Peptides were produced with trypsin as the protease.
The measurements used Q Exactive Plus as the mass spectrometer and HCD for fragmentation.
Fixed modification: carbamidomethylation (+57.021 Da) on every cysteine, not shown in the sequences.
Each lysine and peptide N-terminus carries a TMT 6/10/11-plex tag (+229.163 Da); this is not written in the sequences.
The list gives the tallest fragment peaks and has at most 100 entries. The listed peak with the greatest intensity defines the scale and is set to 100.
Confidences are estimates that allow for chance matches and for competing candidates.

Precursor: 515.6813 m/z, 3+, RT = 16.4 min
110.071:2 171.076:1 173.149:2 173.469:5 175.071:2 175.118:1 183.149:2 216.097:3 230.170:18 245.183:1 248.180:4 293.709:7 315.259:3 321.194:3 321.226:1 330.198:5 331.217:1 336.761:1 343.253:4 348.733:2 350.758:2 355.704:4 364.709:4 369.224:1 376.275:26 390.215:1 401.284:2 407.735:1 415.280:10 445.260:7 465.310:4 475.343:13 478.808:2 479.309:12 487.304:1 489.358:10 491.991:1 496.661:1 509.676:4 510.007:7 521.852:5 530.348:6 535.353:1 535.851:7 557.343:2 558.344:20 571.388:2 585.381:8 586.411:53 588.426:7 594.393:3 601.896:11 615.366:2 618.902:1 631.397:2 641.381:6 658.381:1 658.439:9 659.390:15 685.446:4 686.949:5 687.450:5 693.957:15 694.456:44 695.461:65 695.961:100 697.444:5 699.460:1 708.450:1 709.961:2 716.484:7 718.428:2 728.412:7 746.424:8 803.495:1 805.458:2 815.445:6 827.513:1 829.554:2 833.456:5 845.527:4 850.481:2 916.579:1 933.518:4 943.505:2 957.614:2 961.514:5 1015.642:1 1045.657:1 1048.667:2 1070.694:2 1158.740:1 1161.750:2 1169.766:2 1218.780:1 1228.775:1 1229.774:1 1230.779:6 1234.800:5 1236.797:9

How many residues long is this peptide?
The peptide is 7 residues long.

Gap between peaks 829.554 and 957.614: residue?
A gap of 128.060 fits glutamine (Q), residue mass 128.059.

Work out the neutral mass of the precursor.
1544.022 Da; that is (m/z − 1.00728) times 3.

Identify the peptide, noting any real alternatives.
IKEQIVK
Confidence in the match: 0.99

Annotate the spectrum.
tag ion at 230.17, a1 at 315.26, b1 at 343.25, b2++ at 350.76, y1 at 376.28, b3++ at 415.28, y2 at 475.34, b4++ at 479.31, parent-H2O+++ at 509.68, parent-NH3+++ at 510.01, b5++ at 535.85, b6++ at 585.38, y3 at 588.43, y6++ at 601.90, y4-NH3 at 699.46, y4 at 716.48, y5-H2O at 827.51, b3 at 829.55, y5 at 845.53, b4 at 957.61, b5 at 1070.69, b6 at 1169.77

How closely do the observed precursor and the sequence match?
Calculation gives m/z 515.6829, hence an error of -3.2 ppm.

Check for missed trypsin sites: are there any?
1 missed, following K2.

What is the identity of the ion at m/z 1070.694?
Assignment for m/z 1070.694: b5, i.e. the first 5 residues (IKEQI), charge 1+.

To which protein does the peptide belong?
Uncharacterized protein (CTHT_0042410, G0SAI5, Chaetomium thermophilum), residues 186 to 192.